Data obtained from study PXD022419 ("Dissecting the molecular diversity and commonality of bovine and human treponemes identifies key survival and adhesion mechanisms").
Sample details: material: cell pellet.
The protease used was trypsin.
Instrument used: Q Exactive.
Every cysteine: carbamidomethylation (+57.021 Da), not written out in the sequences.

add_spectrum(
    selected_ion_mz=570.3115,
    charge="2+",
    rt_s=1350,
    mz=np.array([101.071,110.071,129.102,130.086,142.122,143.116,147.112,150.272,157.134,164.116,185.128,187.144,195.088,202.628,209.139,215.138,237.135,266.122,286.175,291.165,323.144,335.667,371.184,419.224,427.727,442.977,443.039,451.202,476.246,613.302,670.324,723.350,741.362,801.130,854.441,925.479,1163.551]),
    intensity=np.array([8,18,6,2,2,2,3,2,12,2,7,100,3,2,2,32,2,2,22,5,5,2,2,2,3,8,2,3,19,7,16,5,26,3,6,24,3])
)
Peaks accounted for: 147.112 y1 +K; 291.165 y3 +SG; 419.224 y4 +Q; 476.246 y5 +G; 613.302 y6 +H; 670.324 y7 +G; 335.667 y7²⁺; 741.362 y8 +A; 371.184 y8²⁺; 854.441 y9 +I; 427.727 y9²⁺; 925.479 y10 +A; 215.138 b2 +TI; 286.175 b3 +A; 129.102 y1-H2O; 130.086 y1-NH3; 723.350 y8-H2O; 187.144 a2; 157.134 int IA-CO; 185.128 int IA; 195.088 int GH; 266.122 int AGH; 323.144 int HGQ; 101.071 imm(Q); 110.071 imm(H)
Ranked matches:
- TIAIAGHGQSGK	99%
PTMs: none
Elemental formula: C48H82N16O16
Explained intensity: 91%
Bond coverage: 9 of 11
Measured neutral mass: 1138.608 Da